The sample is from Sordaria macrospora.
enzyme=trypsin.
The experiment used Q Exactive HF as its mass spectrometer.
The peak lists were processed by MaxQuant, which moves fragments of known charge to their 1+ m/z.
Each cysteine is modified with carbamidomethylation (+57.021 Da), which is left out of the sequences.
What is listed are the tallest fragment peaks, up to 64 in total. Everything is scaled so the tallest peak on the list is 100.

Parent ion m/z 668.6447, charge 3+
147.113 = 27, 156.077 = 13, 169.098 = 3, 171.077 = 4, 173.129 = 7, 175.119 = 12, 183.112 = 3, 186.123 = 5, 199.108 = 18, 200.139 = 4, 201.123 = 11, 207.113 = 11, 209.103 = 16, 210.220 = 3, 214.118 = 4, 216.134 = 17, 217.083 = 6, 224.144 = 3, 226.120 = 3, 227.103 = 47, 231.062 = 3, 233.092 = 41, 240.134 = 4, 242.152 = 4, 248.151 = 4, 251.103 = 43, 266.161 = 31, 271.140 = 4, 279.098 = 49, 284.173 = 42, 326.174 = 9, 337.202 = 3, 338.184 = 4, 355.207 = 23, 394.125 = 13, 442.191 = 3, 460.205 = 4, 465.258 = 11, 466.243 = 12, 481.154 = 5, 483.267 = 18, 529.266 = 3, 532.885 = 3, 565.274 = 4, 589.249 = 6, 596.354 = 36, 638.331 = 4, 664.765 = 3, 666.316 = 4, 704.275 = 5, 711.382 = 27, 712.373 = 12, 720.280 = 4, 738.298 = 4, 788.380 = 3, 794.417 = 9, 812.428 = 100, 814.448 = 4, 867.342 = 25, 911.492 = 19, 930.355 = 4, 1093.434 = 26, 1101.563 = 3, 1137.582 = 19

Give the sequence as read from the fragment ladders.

In neutral form, the 3+ precursor at m/z 668.6447 has a mass of 2002.912 Da.

From a start of water plus a proton (19.018), the y ions read from the C-terminal end:
y1 147.113: +128.095 = K
y2 284.173: +137.060 = H
y3 355.207: +71.034 = A
y4 483.267: +128.060 = Q
y5 596.354: +113.087 = L/I
y6 711.382: +115.028 = D
y7 812.428: +101.046 = T
y8 911.492: +99.064 = V
y10 1137.582: +226.090 = a gap, perhaps E + P
From the final y ion to the full peptide (MH+): 866.34 = residues left unassigned

b-ion series, N-terminus onward, starting at 1.007 (a proton):
b2 279.098: +278.091 = a gap, perhaps D + Y, or F + M, or M + M(+15.99)
b3 394.125: +115.027 = D
b4 481.154: +87.029 = S
b6 738.298: +257.144 = a gap, perhaps E + K, or R + T
b7 867.342: +129.044 = E
b9 1093.434: +226.092 = a gap, perhaps E + P

So far the sequence reads [gap 278.091]DS[gap 257.144]E[gap 226.092]VTDLQAHK, with masses in place of the unread parts. Any L could be I.

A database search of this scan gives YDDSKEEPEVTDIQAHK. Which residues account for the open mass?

YD accounts for the 278.091 gap (calc. 278.090).
KE accounts for the 257.144 gap (calc. 257.138).
PE accounts for the 226.092 gap (calc. 226.095).
Peptide mass: 2002.912 Da (calculated).

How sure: 0.99
Peak labels:
mz,ion
147.113,y1
284.173,y2
355.207,y3
483.267,y4
596.354,y5
711.382,y6
812.428,y7
911.492,y8
1137.582,y10
279.098,b2
394.125,b3
481.154,b4
738.298,b6
867.342,b7
1093.434,b9
266.161,y2-H2O
337.202,y3-H2O
338.184,y3-NH3
465.258,y4-H2O
466.243,y4-NH3
794.417,y7-H2O
720.280,b6-H2O
251.103,a2
173.129,internal VT-CO
183.112,internal VT-H2O
199.108,internal EP-CO
201.123,internal VT
209.103,internal AH
216.134,internal SK
217.083,internal TD
227.103,internal EP
231.062,internal DD
242.152,internal IQ
326.174,internal PEV
460.205,internal DSKE